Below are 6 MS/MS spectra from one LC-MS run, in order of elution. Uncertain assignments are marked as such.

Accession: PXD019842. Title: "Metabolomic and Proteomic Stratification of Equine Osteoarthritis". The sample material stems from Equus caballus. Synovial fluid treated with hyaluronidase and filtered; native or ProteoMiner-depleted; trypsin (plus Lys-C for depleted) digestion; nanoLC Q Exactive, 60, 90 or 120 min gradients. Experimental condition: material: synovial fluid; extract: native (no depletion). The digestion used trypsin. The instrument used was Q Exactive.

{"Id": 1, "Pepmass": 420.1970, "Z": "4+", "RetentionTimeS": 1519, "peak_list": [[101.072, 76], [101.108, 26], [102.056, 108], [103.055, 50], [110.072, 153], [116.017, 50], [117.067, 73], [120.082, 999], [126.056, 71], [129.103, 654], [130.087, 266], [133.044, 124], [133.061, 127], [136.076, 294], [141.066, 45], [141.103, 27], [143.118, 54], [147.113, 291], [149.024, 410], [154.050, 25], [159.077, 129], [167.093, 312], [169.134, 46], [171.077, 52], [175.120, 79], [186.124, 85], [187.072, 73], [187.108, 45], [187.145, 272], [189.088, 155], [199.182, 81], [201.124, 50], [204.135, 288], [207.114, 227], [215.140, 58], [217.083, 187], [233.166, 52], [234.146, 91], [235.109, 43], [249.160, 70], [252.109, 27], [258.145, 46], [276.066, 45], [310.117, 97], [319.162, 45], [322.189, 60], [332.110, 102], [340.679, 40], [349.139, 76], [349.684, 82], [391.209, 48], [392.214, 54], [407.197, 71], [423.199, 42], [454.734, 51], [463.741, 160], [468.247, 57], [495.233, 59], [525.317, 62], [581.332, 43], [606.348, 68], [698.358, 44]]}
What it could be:
  SEDC(+57.02)FILDH(+57.02)GKDGK (confidence 0.50)
  SEDC(+57.02)FILDHGK(+57.02)DGK (confidence 0.20)
Assignments, taking the likeliest candidate: immonium F at 120.082; y1-H2O at 129.103; y1 at 147.113; y2 at 204.135; y1-NH3 at 130.087; b2 at 217.083; y8++ at 463.741; a2 at 189.088; immonium H at 110.072; immonium C(cam) at 133.044; immonium E at 102.056; b3 at 332.110; y2-H2O at 186.124; y6++ at 349.684; y7++ at 407.197; int. DH(+57.02)GK at 495.233; y8-H2O++ at 454.734; y3 at 319.162; y2-NH3 at 187.108; y6 at 698.358; int. LDH(+57.02) at 423.199; y6-H2O++ at 340.679; immonium K at 101.108

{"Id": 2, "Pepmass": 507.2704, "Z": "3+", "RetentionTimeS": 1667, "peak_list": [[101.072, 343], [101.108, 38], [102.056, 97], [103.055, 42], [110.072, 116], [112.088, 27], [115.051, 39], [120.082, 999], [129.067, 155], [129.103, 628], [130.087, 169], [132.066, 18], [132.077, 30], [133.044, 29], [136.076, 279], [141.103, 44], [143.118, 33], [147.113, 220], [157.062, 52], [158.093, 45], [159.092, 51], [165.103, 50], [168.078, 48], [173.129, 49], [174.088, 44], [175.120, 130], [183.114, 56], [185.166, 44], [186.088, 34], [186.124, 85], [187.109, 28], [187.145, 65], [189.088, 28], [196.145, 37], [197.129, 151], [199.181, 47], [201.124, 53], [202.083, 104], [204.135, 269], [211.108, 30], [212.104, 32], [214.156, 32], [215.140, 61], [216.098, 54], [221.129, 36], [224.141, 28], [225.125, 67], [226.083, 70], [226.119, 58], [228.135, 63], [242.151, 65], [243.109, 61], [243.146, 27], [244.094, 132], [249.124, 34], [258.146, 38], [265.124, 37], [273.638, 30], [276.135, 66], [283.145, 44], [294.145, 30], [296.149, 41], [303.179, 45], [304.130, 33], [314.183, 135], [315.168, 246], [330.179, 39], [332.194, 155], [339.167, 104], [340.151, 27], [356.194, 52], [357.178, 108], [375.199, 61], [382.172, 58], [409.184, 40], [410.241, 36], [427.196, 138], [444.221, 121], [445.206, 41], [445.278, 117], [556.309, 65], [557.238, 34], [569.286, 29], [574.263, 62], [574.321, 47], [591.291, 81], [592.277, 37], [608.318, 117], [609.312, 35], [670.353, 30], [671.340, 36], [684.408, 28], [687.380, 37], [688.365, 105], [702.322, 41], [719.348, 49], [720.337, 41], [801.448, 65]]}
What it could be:
  KNSNFQLNQ(+0.98)LQGK (confidence 0.85)
  KNSNFQLN(+0.98)QLQGK (confidence 0.15)
Assignments, taking the likeliest candidate: immonium F at 120.082; y1-H2O at 129.103; immonium Q at 101.072; y2 at 204.135; y3-NH3 at 315.168; y1 at 147.113; y1-NH3 at 130.087; y3 at 332.194; b4-NH3 at 427.196; y3-H2O at 314.183; b4 at 444.221; y4 at 445.278; int. LNQ(+0.98) at 357.178; y6 at 688.365; y2-H2O at 186.124; b5 at 591.291; y7 at 801.448; b5-NH3 at 574.263; b2-NH3 at 226.119; int. QLN at 356.194; b6 at 719.348; y5 at 574.321; b6-NH3 at 702.322; b5++ at 296.149; b3 at 330.179; a1 at 101.108; y6-NH3 at 671.340; y2-NH3 at 187.109; b2 at 243.146

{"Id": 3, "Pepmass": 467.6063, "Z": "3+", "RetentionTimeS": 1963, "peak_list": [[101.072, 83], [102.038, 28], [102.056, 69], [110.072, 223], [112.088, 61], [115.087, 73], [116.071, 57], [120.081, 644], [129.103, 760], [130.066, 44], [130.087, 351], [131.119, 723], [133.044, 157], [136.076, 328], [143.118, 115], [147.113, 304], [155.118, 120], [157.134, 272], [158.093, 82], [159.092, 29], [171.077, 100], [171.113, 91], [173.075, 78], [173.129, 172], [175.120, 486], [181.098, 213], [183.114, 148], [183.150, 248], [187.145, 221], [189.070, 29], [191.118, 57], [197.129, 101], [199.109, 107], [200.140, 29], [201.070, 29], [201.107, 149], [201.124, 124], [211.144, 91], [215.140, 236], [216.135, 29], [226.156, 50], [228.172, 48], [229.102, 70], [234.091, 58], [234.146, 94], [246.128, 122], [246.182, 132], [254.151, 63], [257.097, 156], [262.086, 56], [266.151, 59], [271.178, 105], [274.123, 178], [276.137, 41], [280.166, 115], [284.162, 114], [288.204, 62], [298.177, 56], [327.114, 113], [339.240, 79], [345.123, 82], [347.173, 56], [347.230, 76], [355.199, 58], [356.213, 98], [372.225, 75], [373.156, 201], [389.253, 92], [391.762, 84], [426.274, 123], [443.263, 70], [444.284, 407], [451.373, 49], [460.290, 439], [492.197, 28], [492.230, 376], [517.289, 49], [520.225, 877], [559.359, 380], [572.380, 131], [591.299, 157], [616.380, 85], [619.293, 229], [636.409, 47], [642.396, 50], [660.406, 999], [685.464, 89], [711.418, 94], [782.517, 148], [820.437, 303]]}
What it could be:
  M(+15.99)VS(-18.01)GFVPLKPTVK (confidence 0.70)
Assignments: b5 at 520.225; y1-H2O at 129.103; immonium F at 120.081; y4 at 444.284; a5 at 492.230; y1-NH3 at 130.087; y1 at 147.113; b6 at 619.293; b4 at 373.156; a6 at 591.299; b2-CH4SO at 183.114; y7 at 782.517; y2 at 246.182; y5 at 572.380; y4-H2O at 426.274; int. PTV-H2O at 280.166; y6 at 685.464; y7++ at 391.762; int. PLK at 339.240; y3 at 347.230; b2-H2O at 229.102; int. PTV at 298.177; y2-H2O at 228.172; int. PLKPTV at 636.409

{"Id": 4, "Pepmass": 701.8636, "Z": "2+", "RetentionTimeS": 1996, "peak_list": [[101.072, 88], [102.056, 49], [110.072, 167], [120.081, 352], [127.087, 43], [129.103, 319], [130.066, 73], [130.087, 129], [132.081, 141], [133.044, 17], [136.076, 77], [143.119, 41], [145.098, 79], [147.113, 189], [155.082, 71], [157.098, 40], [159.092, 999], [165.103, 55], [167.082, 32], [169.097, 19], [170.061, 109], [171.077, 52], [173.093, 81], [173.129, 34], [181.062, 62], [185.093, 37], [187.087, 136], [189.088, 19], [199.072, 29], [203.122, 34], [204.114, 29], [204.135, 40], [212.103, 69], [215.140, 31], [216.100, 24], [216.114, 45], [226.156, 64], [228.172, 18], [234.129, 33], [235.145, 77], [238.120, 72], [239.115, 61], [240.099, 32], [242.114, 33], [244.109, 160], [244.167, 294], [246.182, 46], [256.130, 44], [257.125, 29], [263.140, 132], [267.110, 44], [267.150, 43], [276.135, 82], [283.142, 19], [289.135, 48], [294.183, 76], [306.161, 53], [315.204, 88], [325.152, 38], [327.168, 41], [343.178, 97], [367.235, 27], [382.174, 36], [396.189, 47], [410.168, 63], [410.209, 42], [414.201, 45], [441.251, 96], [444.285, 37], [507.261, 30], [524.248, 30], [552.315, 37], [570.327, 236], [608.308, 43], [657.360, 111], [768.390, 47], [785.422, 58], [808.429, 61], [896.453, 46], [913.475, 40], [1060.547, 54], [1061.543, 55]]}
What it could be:
  VGWFQQSPGTAPK (confidence 0.75)
Assignments: immonium W at 159.092; immonium F at 120.081; a2 at 129.103; y2 at 244.167; y6 at 570.327; y1 at 147.113; int. GW at 244.109; y1-NH3 at 130.087; y7 at 657.360; b3 at 343.178; immonium Q at 101.072; y3 at 315.204; int. FQ at 276.135; int. TA at 173.093; int. TA-CO at 145.098; int. PGT-H2O at 238.120; int. PG at 155.082; y2-H2O at 226.156; y8 at 785.422; y10 13C at 1061.543; y10 at 1060.547; y8-NH3 at 768.390; y9-NH3 at 896.453; int. GW-CO at 216.114; int. PGT at 256.130; int. PG-CO at 127.087; int. PGTA at 327.168; b2 at 157.098; y9 at 913.475; int. SP at 185.093; y6-H2O at 552.315; int. SPG at 242.114; int. SP-H2O at 167.082; int. QQ at 257.125; int. QS at 216.100; int. AP at 169.097

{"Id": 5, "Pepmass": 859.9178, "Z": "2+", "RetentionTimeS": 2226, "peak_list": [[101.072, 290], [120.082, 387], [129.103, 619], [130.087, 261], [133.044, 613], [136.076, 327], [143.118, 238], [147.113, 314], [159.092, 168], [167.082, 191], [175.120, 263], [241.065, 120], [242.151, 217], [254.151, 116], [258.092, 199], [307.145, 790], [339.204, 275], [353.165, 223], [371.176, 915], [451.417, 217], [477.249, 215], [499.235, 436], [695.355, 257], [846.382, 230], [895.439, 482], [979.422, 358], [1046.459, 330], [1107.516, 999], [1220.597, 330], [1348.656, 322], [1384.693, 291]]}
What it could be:
  C(+57.02)PLQLPDAEPVGIC(+57.02)K with a sodium ion in place of a proton (+21.982 Da) (unlocalised) (confidence 0.90)
Assignments: y10 at 1107.516; b3 at 371.176; y2 at 307.145; y1-H2O at 129.103; a1 at 133.044; b8 at 895.439; b4 at 499.235; b9 at 1046.459; y11 at 1220.597; y12 at 1348.656; y1 at 147.113; immonium Q at 101.072; int. PLQ at 339.204; y1-NH3 at 130.087; b3-H2O at 353.165; int. LQ at 242.151; y4 at 477.249; b2 at 258.092; int. PVG at 254.151

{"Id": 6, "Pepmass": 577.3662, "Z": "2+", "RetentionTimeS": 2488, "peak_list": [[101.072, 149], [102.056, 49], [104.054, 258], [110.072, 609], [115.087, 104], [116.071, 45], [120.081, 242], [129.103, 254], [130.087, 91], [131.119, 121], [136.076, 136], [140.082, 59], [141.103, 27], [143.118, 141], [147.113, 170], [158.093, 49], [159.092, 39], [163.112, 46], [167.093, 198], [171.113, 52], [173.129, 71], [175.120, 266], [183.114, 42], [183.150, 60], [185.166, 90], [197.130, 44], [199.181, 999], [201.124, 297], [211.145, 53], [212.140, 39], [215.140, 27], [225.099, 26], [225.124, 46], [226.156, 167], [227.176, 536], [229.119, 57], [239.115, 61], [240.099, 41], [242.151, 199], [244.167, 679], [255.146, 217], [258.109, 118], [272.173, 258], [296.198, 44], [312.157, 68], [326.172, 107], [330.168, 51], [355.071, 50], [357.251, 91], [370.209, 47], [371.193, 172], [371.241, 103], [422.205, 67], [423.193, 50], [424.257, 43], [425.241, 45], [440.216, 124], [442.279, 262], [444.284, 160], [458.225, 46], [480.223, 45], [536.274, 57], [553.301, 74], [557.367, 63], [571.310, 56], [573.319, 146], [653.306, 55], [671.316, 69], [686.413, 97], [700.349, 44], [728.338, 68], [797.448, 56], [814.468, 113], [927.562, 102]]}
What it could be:
  LLLQQ(+0.98)ISLPK (confidence 0.98)
Assignments: a2 at 199.181; y2 at 244.167; b2 at 227.176; y1-H2O at 129.103; int. LQQ(+0.98) at 371.193; y1 at 147.113; y2-H2O at 226.156; y4 at 444.284; immonium Q at 101.072; y7 at 814.468; y8 at 927.562; y6 at 686.413; y1-NH3 at 130.087; y3 at 357.251; int. Q(+0.98)IS-H2O at 312.157; y5 at 557.367; y7-NH3 at 797.448; int. Q(+0.98)IS at 330.168; int. QQ(+0.98)IS at 458.225